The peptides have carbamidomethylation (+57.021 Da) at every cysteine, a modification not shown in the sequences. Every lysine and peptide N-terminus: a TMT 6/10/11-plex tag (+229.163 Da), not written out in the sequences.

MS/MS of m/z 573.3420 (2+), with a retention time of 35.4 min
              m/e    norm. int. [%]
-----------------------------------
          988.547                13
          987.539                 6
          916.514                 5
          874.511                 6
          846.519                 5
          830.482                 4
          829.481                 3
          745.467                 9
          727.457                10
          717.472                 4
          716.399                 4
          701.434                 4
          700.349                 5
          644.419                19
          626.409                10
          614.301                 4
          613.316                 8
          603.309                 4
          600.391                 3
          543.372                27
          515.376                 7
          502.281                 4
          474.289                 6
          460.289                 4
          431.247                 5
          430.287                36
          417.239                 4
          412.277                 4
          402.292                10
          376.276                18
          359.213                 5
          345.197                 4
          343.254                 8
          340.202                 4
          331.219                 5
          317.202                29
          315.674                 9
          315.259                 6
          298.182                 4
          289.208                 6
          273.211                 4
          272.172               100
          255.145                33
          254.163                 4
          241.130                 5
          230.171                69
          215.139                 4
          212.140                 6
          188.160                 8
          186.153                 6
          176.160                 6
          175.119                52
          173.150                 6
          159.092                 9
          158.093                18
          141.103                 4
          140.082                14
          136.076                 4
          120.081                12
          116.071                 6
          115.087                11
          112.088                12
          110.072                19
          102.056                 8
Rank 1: SLLTTEPR
Probability correct: 0.99
Chemical formula: C47[13C]4H89N12[15N]O16 | Precursor error: +3.5 ppm | Share of listed intensity explained: 66% | Bond coverage: 7 of 7 | Protein: tRNA-queuosine alpha-mannosyltransferase (Gtdc1, Q8BW56) | Taxon: Mus musculus | Neutral mass: 1144.669 Da | Order taken from the database: none
Explained peaks: y1 175.119, y2 272.172, y5 603.309, y6 716.399, y7 829.481, b1 317.202, b2 430.287, b3 543.372, b4 644.419, b5 745.467, b6 874.511, y1-NH3 158.093, y2-H2O 254.163, y2-NH3 255.145, b2-H2O 412.277, b4-H2O 626.409, b5-H2O 727.457, a1 289.208, a2 402.292, a3 515.376, a5 717.472, a6 846.519, internal-LT 215.139, immonium E 102.056, immonium R-NH3 112.088, cleaved tag 230.171

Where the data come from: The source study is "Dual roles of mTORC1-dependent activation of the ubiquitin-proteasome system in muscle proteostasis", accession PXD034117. The origin of the sample is Mus musculus. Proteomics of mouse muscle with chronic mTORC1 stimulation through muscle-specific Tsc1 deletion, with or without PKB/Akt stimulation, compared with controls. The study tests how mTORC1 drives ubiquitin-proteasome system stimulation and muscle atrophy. Recorded for this sample: material: skeletal muscle. Digestion of the proteins employed trypsin. Recorded on Q Exactive HF.